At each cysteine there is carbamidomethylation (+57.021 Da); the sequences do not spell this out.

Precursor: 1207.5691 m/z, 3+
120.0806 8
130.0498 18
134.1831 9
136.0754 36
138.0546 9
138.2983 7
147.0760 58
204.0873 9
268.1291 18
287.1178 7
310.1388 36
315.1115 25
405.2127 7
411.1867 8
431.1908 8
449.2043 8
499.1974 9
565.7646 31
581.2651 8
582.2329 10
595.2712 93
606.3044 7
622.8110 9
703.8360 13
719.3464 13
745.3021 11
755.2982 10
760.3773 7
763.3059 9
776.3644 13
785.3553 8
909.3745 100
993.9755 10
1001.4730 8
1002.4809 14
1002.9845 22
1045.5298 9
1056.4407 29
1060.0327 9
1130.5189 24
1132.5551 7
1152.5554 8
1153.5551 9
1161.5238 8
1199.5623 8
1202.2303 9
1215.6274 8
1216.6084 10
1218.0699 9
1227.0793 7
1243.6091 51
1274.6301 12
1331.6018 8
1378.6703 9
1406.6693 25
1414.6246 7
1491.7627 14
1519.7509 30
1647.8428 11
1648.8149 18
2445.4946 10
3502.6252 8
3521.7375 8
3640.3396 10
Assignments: y(1) +Q (147.08); y(2) +Y (310.14); y(3) +T (411.19); y(5) +PS (595.27); y(6) +C (755.30); y(8) +PG (909.37); y(9) +F (1056.44); b(6) (719.35); b(7) +G (776.36); b(9) +PQ (1001.47); b(10) +E (1130.52); b(10)^2 (565.76); b(11) +I (1243.61); b(12) +Y (1406.67); b(12)^2 (703.84); b(13) +I (1519.75); b(13)^2 (760.38); b(18)^2 (1002.48); b(20)^2 +IF (1132.56); y(1)-NH3 (130.05); b(18)-NH3^2 (993.98); b(21)-NH3^2 (1152.56); b(22)-NH3^2 (1218.07); a(12) (1378.67); a(13) (1491.76); PGC internal (315.11); YIQ internal (405.21); PSYT internal (449.20); PGCPS internal (499.20); imm(F) (120.08); imm(Y) (136.08); b(18)^2 13C (1002.98)
Peptide call: RPSYTNGPQEIYIQQGNGIFGMIFPGCPSTYQ
How sure: 99%
Modifications: only the fixed ones
Formula: C162H238N42O49S2
Theoretical neutral mass: 3619.6864 Da
Matched intensity: 72%
Cleavages seen: 16 of 31
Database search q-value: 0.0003
From protein: Glycinin G2 (GY2, P04405)
Residues the ladder does not order: R1-N6, P8-Q9, Q14-G18, I19-F20, G21-I23, P25-G26, P28-S29

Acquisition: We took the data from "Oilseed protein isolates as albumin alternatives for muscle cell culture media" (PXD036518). Recorded for this sample: organism: Glycine max; material: soybean protein isolate; extract: alkaline extraction, acid precipitation, soluble at pH 7.2, ultrafiltration 3 kDa. Digestion was done with trypsin. Which instrument and fragmentation? Orbitrap Exploris 480 and HCD.